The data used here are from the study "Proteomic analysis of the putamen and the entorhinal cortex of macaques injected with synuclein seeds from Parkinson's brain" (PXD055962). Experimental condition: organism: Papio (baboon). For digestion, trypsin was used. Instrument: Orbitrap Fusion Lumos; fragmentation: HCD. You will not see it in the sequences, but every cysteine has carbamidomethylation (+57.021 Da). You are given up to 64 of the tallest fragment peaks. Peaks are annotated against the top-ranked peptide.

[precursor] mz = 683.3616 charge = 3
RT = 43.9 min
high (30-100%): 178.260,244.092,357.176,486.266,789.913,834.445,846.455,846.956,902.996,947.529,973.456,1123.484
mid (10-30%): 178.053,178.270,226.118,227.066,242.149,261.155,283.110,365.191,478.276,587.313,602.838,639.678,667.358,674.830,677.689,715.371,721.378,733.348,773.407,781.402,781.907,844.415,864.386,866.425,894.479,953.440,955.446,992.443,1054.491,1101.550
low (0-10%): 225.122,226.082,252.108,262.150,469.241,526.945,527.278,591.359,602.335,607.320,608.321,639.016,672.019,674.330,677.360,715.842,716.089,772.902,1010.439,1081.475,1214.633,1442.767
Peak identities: 261.155 y2, 486.266 y4, 587.313 y5, 715.371 y6, 844.415 y7, 973.456 y8, 1101.550 y9, 1214.633 y10, 721.378 y12(2+), 789.913 y13(2+), 846.455 y14(2+), 902.996 y15(2+), 602.335 y15(3+), 244.092 b2, 357.176 b3, 607.320 b5, 834.445 b7, 947.529 b8, 602.838 b10(2+), 667.358 b11(2+), 781.907 b13(2+), 469.241 y4-17, 955.446 y8-18, 781.402 y13-17(2+), 226.082 b2-18, 227.066 b2-17, 772.902 b13-18(2+), 677.360 p-18(3+), 677.689 p-17(3+), 226.118 int. PQ, 242.149 int. QL, 252.108 int. HN, 365.191 int. IHN, 478.276 int. LIHN, 773.407 b13-18(2+) isotope, 846.956 y14(2+) isotope
Candidates, best first:
1) DQLIHNLLKEEQTPQNK - secure
Formula: C88H146N26O30
Precursor error: -3.3 ppm
Share of listed intensity explained: 70%
Cleavages seen: 12 of 16
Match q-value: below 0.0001
Measured neutral mass: 2047.063 Da
Stretches of unproven order: D1-Q2, N6-L7, P14-Q15, N16-K17